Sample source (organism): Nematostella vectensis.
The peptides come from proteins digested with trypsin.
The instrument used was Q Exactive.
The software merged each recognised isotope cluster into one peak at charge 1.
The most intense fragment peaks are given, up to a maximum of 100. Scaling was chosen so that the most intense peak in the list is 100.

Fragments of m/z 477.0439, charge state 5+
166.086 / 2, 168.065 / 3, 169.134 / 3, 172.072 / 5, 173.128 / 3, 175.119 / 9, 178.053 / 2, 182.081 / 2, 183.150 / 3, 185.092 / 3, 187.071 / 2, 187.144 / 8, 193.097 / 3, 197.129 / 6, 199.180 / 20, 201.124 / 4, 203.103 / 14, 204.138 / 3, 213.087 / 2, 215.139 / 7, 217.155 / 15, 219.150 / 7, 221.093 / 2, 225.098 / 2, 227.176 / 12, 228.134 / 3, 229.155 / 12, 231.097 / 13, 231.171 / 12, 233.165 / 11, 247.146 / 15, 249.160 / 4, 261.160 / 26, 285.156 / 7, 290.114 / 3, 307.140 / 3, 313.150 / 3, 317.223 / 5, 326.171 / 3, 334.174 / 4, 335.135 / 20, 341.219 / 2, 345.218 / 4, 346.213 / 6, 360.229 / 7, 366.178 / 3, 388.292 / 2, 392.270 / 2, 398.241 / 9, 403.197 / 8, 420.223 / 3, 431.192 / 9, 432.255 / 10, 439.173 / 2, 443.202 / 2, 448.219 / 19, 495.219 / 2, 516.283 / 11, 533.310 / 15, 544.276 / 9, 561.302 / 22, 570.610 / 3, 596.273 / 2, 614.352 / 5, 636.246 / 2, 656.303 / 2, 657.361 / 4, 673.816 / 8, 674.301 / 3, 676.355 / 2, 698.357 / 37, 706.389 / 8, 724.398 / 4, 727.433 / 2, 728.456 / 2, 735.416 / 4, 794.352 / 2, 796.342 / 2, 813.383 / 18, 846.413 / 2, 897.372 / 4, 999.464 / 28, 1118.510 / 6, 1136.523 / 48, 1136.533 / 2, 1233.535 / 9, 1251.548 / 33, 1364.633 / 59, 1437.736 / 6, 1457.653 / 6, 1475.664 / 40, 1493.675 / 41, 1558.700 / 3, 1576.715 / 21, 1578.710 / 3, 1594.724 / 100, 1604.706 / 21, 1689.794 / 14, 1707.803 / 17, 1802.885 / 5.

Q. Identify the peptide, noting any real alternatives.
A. IINGYLLTEIDHWDHEKER - 99%

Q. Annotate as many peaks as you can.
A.
172.07 int. NG
175.12 y1
187.14 int. LT-28
193.10 int. GY-28
197.13 int. LT-18
199.18 a2
203.10 int. TE-28
213.09 int. TE-18
215.14 int. LT
221.09 int. GY
227.18 b2
228.13 int. IN
231.10 int. TE
285.16 int. ING
334.17 int. GYL
335.14 int. NGY
341.22 b3
366.18 int. IDH
398.24 b4
432.26 y3
439.17 int. DHW
448.22 int. INGY
495.22 int. EIDH
533.31 a5
544.28 b5-17
561.30 b5
657.36 b6-17
673.82 y10-18^2
674.30 y10-17^2
698.36 y5
813.38 y6
999.46 y7
1118.51 y8-18
1136.52 y8
1233.54 y9-18
1251.55 y9
1364.63 y10
1475.66 y11-18
1493.68 y11
1576.72 y12-18
1594.72 y12
1689.79 y13-18
1707.80 y13
1802.89 b15-18